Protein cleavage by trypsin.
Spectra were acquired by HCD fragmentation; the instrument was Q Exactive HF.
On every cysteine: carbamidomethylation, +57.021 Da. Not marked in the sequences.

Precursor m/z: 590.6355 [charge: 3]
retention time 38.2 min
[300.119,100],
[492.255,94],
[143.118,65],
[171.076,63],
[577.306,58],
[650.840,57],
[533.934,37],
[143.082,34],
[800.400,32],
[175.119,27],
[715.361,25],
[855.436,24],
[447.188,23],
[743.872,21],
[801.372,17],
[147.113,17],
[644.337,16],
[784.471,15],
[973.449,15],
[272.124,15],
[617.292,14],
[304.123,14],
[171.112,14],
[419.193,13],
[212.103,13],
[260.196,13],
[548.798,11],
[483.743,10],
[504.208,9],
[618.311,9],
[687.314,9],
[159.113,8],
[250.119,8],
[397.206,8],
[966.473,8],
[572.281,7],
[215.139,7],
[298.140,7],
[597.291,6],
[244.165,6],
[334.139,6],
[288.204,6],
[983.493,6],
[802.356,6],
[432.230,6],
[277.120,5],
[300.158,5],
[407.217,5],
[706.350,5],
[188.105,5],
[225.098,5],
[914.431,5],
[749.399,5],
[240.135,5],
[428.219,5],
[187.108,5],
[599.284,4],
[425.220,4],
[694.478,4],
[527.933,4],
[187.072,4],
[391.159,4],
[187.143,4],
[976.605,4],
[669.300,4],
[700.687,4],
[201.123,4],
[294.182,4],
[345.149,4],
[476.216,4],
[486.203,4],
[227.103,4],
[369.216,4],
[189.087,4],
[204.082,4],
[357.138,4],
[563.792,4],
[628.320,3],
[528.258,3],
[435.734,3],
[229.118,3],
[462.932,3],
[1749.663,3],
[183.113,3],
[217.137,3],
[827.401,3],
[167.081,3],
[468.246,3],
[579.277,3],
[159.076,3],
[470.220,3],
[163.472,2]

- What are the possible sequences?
  GIP[+15.9949]GEFGLP[+15.9949]GPAGARGER - highly likely

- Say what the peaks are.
  y1 = 175.119 | y8^2 = 407.217 | y9^2 = 435.734 | y10 = 983.493 | y10^2 = 492.255 | y11^2 = 548.798 | y12^2 = 577.306 | y13^2 = 650.840 | y14^2 = 715.361 | y15^2 = 743.872 | y16^2 = 800.400 | y16^3 = 533.934 | b2 = 171.112 | b5 = 470.220 | b6 = 617.292 | y6-NH3 = 628.320 | y10-NH3 = 966.473 | y10-NH3^2 = 483.743 | y14-H2O^2 = 706.350 | b6-H2O = 599.284 | a2 = 143.118 | int. P[+15.9949]G-CO = 143.082 | int. GE-CO = 159.076 | int. P[+15.9949]G = 171.076 | int. GE = 187.072 | int. EF = 277.120 | int. P[+15.9949]GE = 300.119 | int. GEF = 334.139 | int. GEFG = 391.159 | int. P[+15.9949]GEF = 447.188 | int. P[+15.9949]GEFG = 504.208